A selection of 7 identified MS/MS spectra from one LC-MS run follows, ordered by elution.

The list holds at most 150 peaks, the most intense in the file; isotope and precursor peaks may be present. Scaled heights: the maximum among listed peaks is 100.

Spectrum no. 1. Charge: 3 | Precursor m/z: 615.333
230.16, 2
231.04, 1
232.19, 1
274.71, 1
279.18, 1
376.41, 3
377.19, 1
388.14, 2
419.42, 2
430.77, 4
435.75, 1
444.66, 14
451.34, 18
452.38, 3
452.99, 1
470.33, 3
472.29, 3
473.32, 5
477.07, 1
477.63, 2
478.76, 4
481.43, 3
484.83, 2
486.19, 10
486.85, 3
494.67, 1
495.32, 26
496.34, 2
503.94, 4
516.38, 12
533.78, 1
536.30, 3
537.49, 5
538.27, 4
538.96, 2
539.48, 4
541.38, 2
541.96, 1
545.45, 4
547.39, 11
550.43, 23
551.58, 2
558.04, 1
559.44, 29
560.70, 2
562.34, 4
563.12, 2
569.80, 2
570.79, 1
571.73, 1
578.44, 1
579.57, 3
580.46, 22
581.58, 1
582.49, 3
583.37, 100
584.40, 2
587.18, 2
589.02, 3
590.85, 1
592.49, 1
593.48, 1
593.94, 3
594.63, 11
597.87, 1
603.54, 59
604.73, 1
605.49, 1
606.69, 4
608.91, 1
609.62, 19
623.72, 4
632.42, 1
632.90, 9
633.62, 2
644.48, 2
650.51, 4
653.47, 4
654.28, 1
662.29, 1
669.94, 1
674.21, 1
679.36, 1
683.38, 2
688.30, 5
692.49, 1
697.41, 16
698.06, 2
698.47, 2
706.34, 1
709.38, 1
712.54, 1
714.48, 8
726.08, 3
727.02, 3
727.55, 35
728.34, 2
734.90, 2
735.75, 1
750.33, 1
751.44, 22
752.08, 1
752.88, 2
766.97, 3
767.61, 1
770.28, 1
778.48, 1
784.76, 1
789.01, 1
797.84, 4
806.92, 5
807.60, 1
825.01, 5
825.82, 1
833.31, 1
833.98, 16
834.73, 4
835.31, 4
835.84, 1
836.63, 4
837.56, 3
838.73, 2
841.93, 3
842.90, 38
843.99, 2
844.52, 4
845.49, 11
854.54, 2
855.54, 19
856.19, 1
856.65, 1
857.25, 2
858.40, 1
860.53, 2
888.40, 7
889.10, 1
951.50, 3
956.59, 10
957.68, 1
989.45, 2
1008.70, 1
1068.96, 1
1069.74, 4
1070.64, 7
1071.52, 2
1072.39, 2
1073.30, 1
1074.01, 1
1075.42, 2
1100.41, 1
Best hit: [TMTpro]-AYPDHTQFEK[TMTpro]
ID confidence: 0.99
Formula: C72[13C]14H128N16[15N]4O24; Organism: Mus musculus; Residues the ladder does not order: A1-Y2, P3-D4
Fragment assignments: {"444.66": "b5++", "451.34": "y1", "452.38": "y1 iso1", "495.32": "b6++", "547.39": "y6++", "550.43": "b7-H2O++", "559.44": "b7++", "580.46": "y2", "581.58": "y2 iso1", "609.62": "prec-H2O+++", "632.90": "b8++", "653.47": "y8++", "697.41": "b9++", "727.55": "y3", "751.44": "b4", "855.54": "y4", "888.40": "b5", "956.59": "y5", "957.68": "y5 iso1", "989.45": "b6"}

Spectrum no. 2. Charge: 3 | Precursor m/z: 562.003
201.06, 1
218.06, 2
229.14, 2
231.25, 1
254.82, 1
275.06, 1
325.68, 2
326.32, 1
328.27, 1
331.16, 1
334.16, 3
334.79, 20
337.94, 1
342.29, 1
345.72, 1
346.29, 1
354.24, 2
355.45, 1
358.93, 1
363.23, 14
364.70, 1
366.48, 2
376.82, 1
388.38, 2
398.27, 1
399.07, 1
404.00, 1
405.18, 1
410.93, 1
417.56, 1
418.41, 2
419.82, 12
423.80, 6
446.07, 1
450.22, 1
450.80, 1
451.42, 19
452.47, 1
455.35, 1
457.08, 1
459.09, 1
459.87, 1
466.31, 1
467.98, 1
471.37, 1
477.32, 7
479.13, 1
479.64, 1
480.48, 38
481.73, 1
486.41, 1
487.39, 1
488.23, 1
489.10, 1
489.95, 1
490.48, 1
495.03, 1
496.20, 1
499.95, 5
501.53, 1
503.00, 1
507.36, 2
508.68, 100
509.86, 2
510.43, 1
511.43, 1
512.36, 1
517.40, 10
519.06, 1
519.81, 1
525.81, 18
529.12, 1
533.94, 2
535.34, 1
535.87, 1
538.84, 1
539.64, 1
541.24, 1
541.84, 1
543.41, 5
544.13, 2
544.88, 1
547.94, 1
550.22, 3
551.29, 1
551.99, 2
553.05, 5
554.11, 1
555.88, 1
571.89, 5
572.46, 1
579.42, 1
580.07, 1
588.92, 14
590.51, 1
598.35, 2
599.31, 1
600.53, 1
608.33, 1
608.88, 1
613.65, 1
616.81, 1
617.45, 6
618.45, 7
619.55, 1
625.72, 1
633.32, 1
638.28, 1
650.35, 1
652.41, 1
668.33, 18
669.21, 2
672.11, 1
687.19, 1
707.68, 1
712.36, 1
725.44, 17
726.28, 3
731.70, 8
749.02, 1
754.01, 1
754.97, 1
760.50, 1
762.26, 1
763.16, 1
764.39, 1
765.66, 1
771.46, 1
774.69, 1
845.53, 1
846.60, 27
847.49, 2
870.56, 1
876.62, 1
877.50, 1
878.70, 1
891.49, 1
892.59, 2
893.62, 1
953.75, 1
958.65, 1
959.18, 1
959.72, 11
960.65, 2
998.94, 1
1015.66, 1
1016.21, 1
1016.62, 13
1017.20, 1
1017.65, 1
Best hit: [TMTpro]-ITVLDLGC[Carbamidomethyl]GK[TMTpro]
ID confidence: 0.99
Formula: C62[13C]14H132N14[15N]4O21S; Organism: Mus musculus; Residues the ladder does not order: I1-V3
Fragment assignments: {"334.79": "y3++", "363.23": "y4++", "419.82": "y5++", "423.80": "b5++", "451.42": "y1", "452.47": "y1 iso1", "477.32": "y6++", "480.48": "b6++", "499.95": "b7-H2O++", "508.68": "b7++", "588.92": "b8++", "617.45": "b9++", "618.45": "b3", "619.55": "b3 iso1", "668.33": "y3", "669.21": "y3 iso1", "725.44": "y4", "726.28": "y4 iso1", "731.70": "b4", "846.60": "b5", "847.49": "b5 iso1", "959.72": "b6", "960.65": "b6 iso1", "1016.62": "b7"}

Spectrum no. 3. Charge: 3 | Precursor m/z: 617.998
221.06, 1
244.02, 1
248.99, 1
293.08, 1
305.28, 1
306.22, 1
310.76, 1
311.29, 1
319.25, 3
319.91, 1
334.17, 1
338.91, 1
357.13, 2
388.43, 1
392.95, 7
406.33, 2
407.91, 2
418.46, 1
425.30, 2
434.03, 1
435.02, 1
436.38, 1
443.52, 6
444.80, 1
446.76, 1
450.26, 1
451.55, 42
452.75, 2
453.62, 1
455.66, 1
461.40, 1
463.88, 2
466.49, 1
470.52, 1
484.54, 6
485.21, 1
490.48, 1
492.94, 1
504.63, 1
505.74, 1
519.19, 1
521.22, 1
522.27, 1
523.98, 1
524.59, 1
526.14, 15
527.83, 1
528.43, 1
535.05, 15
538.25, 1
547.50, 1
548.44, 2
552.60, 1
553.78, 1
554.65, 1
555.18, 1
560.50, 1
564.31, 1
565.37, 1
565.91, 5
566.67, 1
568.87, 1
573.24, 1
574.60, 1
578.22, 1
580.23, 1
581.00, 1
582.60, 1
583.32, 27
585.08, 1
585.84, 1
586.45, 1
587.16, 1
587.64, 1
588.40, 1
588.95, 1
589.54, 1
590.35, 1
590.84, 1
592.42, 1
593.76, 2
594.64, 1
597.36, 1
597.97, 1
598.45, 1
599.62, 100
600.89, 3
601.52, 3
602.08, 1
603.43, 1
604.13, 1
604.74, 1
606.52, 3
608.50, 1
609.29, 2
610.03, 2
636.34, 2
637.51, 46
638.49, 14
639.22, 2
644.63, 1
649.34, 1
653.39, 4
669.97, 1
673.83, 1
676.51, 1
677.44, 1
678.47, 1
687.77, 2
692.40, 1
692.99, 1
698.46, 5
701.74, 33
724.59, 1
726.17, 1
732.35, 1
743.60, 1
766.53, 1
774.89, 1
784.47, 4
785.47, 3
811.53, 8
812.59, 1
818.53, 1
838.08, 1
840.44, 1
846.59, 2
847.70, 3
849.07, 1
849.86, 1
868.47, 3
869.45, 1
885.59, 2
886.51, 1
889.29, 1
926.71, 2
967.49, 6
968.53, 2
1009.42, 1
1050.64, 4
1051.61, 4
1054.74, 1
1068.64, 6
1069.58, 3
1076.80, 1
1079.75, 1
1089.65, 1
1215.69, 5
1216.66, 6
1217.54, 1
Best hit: [TMTpro]-TMTDDVTFWK[TMTpro]
ID confidence: 0.99
Formula: C72[13C]14H132N14[15N]4O24S; Residues the ladder does not order: T1-D5
Fragment assignments: {"319.25": "y2++", "392.95": "y3++", "443.52": "y4++", "451.55": "y1", "526.14": "b7-H2O++", "535.05": "b7++", "599.62": "b8-H2O++", "637.51": "y2", "701.74": "b9++", "784.47": "y3", "868.47": "b5", "869.45": "b5 iso1", "967.49": "b6", "968.53": "b6 iso1", "1050.64": "b7-H2O", "1068.64": "b7", "1069.58": "b7 iso1", "1215.69": "b8"}

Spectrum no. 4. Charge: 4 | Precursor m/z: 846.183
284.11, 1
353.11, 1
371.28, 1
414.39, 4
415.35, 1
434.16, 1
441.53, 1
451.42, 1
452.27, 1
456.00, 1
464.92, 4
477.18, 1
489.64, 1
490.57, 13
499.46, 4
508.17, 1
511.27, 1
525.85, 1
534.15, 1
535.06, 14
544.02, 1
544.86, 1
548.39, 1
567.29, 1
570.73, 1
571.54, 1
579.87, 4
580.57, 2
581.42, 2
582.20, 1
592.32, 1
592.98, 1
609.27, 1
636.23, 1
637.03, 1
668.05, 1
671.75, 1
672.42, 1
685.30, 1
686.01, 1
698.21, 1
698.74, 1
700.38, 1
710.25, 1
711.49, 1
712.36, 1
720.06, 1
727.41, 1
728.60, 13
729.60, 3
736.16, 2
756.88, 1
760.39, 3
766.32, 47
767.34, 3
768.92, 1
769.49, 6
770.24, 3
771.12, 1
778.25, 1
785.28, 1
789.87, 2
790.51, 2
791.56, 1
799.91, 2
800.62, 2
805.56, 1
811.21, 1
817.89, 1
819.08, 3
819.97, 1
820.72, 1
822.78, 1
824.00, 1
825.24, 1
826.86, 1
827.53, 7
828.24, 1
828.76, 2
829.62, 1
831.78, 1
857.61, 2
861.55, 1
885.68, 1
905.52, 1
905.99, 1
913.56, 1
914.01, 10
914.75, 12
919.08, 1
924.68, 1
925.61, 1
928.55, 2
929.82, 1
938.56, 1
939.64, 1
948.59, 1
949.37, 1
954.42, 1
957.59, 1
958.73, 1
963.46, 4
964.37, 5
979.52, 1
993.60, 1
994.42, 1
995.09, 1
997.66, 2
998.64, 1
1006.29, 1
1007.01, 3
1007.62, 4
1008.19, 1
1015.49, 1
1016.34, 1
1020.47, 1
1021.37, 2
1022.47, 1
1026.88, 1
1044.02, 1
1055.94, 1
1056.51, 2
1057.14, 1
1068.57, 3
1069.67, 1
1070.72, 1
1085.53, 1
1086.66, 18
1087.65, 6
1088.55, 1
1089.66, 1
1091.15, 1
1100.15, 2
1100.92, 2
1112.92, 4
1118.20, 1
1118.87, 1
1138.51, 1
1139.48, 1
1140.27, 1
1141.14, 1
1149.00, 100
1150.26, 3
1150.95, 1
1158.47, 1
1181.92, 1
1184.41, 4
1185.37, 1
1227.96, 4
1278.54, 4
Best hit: [TMTpro]-EFFVTSAPWSVIDQQAIHPELN[Deamidated]GATYR
ID confidence: 0.85
Formula: C149[13C]7H230N36[15N]2O46; Organism: Mus musculus; Residues the ladder does not order: E1-F2, P8-W9, I12-I17, H18-R27
Fragment assignments: {"535.06": "b7-H2O++", "579.87": "y10++", "581.42": "b2", "728.60": "b3", "729.60": "b3 iso1", "766.32": "y20+++", "827.53": "b4", "914.01": "y16++", "963.46": "y17++", "1007.01": "y18++", "1068.57": "b7-H2O", "1069.67": "b7-H2O iso1", "1086.66": "b7", "1087.65": "b7 iso1", "1112.92": "b17++", "1149.00": "y20++", "1184.41": "y21++", "1227.96": "y22++", "1278.54": "y23++"}

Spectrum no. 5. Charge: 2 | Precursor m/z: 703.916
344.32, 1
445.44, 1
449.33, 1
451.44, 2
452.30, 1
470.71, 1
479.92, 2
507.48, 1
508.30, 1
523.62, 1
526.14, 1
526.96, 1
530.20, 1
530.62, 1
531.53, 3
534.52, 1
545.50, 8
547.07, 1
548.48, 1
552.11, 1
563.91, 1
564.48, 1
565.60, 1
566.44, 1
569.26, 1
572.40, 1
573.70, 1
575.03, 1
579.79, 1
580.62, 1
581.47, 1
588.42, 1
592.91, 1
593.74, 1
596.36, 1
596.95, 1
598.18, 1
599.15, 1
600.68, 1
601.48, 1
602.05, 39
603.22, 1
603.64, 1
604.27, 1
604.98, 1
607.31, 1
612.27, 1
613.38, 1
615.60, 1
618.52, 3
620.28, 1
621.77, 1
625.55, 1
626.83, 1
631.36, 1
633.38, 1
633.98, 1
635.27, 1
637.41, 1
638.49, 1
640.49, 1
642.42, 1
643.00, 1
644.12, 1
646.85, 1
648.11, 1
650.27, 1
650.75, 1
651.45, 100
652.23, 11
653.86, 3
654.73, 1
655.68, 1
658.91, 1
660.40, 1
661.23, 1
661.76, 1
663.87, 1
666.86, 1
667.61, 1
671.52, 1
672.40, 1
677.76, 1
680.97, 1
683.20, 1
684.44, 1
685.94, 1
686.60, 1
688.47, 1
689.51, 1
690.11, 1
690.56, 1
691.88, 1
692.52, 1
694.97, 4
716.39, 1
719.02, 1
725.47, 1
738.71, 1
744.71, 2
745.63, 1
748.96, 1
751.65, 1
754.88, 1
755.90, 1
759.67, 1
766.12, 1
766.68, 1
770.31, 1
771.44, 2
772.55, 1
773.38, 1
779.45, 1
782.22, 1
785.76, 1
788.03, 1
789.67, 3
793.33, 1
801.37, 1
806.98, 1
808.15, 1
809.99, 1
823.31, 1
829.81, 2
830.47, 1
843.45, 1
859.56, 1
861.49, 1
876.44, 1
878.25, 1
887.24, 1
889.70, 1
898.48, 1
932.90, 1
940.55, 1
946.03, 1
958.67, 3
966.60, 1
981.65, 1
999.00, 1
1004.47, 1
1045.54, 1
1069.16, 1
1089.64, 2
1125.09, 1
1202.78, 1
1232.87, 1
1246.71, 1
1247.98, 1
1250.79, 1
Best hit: [TMTpro]-LLSPGSVMLVS
ID confidence: 0.90
Formula: C57[13C]7H112N12[15N]2O18S; Organism: Mus musculus; Residues the ladder does not order: L1-L2, P4-V7, L9-S11
Fragment assignments: {"531.53": "b2", "618.52": "b3", "694.97": "prec-H2O++", "744.71": "a5", "789.67": "y8", "958.67": "b7", "1089.64": "b8"}

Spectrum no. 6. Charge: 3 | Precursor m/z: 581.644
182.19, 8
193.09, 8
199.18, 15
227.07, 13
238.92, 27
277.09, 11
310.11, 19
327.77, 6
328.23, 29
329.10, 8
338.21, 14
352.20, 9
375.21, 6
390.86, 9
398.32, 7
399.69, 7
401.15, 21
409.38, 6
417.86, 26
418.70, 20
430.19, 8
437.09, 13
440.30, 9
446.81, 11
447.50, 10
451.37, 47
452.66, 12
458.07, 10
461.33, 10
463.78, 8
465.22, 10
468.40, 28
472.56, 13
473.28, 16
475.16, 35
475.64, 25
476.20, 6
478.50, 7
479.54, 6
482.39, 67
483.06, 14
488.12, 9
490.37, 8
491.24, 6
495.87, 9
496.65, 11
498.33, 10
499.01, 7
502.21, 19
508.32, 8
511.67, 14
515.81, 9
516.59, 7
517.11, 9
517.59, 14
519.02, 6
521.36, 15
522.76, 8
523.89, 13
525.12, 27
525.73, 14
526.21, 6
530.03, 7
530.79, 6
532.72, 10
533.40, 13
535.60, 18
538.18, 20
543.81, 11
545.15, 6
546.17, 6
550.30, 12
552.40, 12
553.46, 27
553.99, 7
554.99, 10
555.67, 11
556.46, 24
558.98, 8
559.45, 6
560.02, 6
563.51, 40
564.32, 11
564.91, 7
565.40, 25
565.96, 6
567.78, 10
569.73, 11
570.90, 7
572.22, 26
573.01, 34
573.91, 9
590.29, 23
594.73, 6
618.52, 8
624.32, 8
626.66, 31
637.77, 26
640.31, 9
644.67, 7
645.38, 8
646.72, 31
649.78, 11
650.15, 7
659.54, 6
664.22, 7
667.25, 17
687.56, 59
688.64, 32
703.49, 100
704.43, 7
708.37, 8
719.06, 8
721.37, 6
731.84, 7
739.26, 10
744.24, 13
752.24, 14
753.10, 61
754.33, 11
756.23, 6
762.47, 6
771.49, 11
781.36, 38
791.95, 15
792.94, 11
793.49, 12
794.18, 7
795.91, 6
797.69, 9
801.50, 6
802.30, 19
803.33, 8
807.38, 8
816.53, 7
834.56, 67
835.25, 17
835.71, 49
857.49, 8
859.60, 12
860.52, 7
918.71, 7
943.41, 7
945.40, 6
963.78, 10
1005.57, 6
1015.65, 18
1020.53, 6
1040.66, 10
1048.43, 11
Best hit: [TMTpro]-DGLLPEDTFIVGY
ID confidence: 0.90
Formula: C75[13C]7H124N14[15N]2O25; Organism: Mus musculus; Residues the ladder does not order: D1-L3, E6-F9
Fragment assignments: {"182.19": "y1", "338.21": "y3", "451.37": "y4", "590.29": "b3", "646.72": "b9++", "703.49": "b4 or b10++", "753.10": "b11++", "781.36": "b12++", "943.41": "y8", "1040.66": "y9"}

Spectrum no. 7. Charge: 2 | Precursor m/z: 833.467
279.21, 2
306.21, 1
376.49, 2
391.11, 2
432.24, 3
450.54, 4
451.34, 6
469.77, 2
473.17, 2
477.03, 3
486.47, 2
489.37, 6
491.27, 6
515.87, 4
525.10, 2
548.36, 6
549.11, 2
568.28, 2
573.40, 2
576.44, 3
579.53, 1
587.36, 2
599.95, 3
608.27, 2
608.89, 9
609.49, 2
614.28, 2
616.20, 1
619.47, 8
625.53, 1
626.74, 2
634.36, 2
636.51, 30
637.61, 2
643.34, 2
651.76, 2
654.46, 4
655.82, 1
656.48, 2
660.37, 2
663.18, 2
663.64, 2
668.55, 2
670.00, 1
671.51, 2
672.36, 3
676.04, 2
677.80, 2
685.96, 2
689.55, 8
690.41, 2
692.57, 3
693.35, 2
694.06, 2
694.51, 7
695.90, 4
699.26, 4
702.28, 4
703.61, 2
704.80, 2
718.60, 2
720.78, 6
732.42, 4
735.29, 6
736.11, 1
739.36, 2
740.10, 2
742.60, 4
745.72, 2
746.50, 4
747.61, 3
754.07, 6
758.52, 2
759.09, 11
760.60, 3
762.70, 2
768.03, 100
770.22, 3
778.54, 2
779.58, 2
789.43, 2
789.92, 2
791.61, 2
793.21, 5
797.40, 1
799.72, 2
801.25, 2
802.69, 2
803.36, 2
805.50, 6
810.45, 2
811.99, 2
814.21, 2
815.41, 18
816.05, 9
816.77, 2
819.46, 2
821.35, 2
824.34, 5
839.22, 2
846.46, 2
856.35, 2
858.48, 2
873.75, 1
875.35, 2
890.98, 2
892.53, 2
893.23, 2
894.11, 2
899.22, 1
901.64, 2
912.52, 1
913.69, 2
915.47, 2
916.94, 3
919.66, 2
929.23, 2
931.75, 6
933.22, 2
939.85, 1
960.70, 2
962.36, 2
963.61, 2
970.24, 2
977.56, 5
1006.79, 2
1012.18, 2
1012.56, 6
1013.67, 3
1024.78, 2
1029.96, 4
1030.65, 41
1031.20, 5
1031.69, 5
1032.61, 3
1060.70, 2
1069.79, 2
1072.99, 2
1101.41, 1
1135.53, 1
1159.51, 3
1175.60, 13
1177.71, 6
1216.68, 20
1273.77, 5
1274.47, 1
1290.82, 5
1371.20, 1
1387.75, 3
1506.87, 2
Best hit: [TMTpro]-ALSLGGQVWGNFL
ID confidence: 0.99
Formula: C72[13C]7H121N17[15N]2O20; Organism: Mus musculus; Residues the ladder does not order: G6-Q7, G10-N11, F12-L13
Fragment assignments: {"489.37": "b2", "548.36": "a3", "576.44": "b3", "619.47": "y5-NH3", "636.51": "y5", "637.61": "y5 iso1", "689.55": "b4", "690.41": "b4 iso1", "746.50": "b5", "846.46": "y7-NH3", "931.75": "b7", "977.56": "y9", "1030.65": "b8", "1177.71": "y11", "1216.68": "b9", "1290.82": "y12", "1387.75": "b11"}

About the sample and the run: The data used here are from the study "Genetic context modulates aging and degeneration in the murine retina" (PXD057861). Sample origin: Mus musculus. The sample: material: retina; mixed conditions: nine mouse strains at 4, 12 and 18 months, both sexes, plus pooled carrier channel. Protein cleavage by trypsin. Tandem mass spectra were obtained on Orbitrap Eclipse by means of CID fragmentation. Fragments were measured at unit resolution, so match them within 0.5 m/z.